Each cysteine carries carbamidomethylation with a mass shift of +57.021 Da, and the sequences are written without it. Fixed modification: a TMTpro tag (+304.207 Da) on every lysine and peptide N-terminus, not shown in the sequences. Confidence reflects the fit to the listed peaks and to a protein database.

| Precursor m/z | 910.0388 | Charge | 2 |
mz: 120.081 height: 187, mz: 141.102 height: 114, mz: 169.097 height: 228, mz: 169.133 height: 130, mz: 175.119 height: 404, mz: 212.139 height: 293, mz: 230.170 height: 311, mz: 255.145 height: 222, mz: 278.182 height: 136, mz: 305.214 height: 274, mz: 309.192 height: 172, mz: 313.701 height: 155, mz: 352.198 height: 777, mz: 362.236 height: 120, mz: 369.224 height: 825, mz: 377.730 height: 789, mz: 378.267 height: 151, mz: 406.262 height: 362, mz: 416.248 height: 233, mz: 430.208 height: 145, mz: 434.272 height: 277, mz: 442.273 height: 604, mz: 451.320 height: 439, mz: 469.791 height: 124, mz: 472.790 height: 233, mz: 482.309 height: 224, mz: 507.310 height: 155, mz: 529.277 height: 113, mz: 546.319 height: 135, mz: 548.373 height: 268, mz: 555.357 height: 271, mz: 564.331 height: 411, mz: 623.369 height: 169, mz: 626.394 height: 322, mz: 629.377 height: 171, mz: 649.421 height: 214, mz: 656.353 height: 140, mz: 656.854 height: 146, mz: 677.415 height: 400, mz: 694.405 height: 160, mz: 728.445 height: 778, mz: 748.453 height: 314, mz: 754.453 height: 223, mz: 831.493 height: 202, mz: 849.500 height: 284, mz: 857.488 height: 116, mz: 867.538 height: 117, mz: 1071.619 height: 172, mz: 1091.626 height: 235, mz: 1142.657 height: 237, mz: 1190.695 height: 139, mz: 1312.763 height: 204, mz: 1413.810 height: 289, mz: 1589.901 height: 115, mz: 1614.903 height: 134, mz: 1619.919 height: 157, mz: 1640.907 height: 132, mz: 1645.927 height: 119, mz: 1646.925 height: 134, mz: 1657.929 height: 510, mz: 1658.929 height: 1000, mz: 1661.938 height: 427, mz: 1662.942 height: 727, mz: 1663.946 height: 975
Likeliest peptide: TTGIATIEVFLPPR (0.99)
Mods: only the fixed ones
Molecular formula: C78[13C]7H140N18[15N]2O23
Calculated mass: 1818.0576 Da
Precursor error: +3.0 ppm
Share of listed intensity explained: 42%
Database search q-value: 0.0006
Protein's organism: Rattus norvegicus
Stretches of unproven order: none
Fragment annotation:
- 120.081: immonium F
- 175.119: y(1)
- 255.145: y(2)-NH3
- 305.214: cleaved tag
- 352.198: y(3)-NH3
- 369.224: y(3)
- 378.267: a(1)
- 406.262: b(1)
- 482.309: y(4)
- 507.310: b(2)
- 546.319: b(3)-H2O
- 564.331: b(3)
- 629.377: y(5)
- 649.421: a(4)
- 677.415: b(4)
- 728.445: y(6)
- 748.453: b(5)
- 831.493: b(6)-H2O
- 849.500: b(6)
- 857.488: y(7)
- 1071.619: y(9)
- 1091.626: b(8)
- 1142.657: y(10)
- 1190.695: b(9)
- 1312.763: y(12)
- 1413.810: y(13)

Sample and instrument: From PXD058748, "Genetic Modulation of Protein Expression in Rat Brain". The sample derives from Rattus norvegicus. Experimental condition: material: whole brain. Digestion: trypsin. For these measurements the instrument was Orbitrap Fusion and fragmentation was done by HCD.